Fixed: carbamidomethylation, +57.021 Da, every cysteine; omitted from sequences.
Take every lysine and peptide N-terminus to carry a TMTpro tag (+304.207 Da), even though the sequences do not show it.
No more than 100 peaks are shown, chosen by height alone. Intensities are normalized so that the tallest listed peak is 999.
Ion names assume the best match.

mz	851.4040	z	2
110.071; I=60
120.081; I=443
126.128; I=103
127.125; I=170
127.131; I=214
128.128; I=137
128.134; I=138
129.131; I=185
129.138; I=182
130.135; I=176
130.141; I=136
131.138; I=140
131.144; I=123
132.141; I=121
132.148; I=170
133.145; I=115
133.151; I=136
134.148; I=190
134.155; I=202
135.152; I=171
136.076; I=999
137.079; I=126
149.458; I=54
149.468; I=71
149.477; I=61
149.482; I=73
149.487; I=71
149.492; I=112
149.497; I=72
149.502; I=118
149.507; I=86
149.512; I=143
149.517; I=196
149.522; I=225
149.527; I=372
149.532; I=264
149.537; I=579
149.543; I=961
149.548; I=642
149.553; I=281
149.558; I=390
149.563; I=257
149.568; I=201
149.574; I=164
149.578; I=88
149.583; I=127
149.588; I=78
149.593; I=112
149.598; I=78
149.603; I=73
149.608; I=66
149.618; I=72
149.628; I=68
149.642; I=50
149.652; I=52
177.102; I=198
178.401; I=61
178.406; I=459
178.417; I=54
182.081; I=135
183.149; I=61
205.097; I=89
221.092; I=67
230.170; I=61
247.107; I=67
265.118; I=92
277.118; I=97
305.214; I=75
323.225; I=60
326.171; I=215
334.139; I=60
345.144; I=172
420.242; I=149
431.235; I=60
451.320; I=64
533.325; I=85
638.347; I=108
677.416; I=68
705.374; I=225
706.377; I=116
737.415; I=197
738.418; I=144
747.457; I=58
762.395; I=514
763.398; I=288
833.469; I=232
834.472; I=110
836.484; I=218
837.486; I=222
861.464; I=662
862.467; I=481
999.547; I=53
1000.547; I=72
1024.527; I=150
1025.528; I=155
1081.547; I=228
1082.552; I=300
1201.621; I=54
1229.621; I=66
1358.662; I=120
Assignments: 182.08: y1; 345.14: y2; 420.24: b1; 533.33: b2; 705.37: b4; 762.40: b5; 861.46: b6; 1024.53: b7; 1081.55: b8; 833.47: a6; 334.14: int. GFE; 120.08: imm. F; 136.08: imm. Y; 305.21: cleaved tag; 126.13: tag reporter; 127.13: tag reporter; 127.13: tag reporter; 128.13: tag reporter; 128.13: tag reporter; 129.13: tag reporter; 129.14: tag reporter; 130.14: tag reporter; 130.14: tag reporter; 131.14: tag reporter; 131.14: tag reporter; 132.14: tag reporter; 132.15: tag reporter; 133.15: tag reporter; 133.15: tag reporter; 134.15: tag reporter; 134.16: tag reporter; 135.15: tag reporter; 137.08: imm. Y iso1; 706.38: b4 iso1; 763.40: b5 iso1; 834.47: a6 iso1; 862.47: b6 iso1; 1025.53: b7 iso1; 1082.55: b8 iso1
Putative peptide: DLGDGVYGFEYY
ID confidence: secure, 99%
Mods: only the fixed ones
Molecular formula: C74[13C]7H109N13[15N]2O25
Calculated monoisotopic mass: 1700.7895 Da
Share of listed intensity explained: 48%
Backbone bonds with an ion: 9 of 11
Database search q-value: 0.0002
Protein: Filamin-A (FLNA, P21333)
Position in protein: 532-543
Taxon: Homo sapiens
Residues the ladder does not order: G3-D4, F9-E10

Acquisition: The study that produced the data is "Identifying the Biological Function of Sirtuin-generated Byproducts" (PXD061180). Source organism: Homo sapiens. Sample conditions: strain: HCT116; material: cell lysate; extract: soluble fraction after 48-58 °C heat gradient; multiplexed treatments: water control, O-acetyl-ADP-ribose, ADP-ribose, nicotinamide, NAD, AMP (1 mM each). Digestion enzyme: trypsin. Acquisition details: instrument Orbitrap Fusion Lumos, fragmentation HCD.